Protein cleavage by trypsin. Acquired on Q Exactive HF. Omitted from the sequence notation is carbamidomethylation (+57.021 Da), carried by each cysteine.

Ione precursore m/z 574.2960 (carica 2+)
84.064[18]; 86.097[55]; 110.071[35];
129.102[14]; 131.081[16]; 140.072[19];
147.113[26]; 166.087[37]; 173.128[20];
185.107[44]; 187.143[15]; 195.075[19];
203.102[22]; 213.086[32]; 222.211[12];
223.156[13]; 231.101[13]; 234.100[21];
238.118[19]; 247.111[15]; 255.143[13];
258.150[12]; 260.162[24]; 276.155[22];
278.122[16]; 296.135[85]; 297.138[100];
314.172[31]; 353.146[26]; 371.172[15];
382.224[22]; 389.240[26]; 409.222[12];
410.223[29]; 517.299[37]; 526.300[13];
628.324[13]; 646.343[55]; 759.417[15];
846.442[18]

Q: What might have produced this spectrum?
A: ETASLEGAIEK (confident, 99%)

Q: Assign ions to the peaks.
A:
86.097,L/I immonium
129.102,y1-H2O
147.113,y1
203.102,a2
213.086,b2-H2O
231.101,b2
276.155,y2
314.172,internal AIE
389.240,y3
517.299,y5
628.324,y6-H2O
646.343,y6
759.417,y7
846.442,y8

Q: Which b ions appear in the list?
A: b2.

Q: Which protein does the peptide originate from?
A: Preprotein translocase, YajC subunit (yajC-2, A0A0H2US94), residues 89 to 99.